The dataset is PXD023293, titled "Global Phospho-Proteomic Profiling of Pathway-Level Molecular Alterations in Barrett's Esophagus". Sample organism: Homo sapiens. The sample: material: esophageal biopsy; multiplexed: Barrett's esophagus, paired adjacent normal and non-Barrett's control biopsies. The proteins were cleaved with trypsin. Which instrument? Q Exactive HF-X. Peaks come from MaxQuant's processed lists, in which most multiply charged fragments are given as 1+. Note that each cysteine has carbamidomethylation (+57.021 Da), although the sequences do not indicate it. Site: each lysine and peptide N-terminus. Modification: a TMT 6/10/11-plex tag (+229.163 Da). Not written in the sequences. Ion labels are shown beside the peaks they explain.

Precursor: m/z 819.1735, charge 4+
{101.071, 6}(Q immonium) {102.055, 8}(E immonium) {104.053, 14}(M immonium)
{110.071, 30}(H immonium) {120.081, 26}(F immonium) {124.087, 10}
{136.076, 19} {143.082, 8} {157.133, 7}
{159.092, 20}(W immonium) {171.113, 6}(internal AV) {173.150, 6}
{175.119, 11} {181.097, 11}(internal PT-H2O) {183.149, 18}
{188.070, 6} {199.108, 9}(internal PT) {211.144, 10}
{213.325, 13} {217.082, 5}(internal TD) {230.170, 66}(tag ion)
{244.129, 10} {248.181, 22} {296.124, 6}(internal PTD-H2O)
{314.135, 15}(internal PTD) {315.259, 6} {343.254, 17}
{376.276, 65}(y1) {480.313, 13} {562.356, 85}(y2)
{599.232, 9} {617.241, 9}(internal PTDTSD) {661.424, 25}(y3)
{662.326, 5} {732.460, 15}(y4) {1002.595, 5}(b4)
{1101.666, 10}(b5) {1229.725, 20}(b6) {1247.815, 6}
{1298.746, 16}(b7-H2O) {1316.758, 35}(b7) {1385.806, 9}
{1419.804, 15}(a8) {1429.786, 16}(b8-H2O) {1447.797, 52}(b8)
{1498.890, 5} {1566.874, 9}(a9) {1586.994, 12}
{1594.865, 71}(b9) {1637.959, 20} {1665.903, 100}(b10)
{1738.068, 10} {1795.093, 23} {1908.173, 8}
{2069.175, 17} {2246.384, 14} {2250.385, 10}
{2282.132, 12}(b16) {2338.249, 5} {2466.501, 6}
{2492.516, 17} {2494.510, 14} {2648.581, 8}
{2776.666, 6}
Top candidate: HKFMVQSMFAPTDTSDMEAVWK
Conf.: 0.99
Modified residues: only the fixed ones
Elemental formula: C139[13C]12H232N31[15N]3O40S3
Intensity explained: 67%
Cleavages seen: 12 of 21
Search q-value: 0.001
Observed mass: 3272.665 Da
Order not shown by the fragments: H1-M4, P11-D16, M17-E18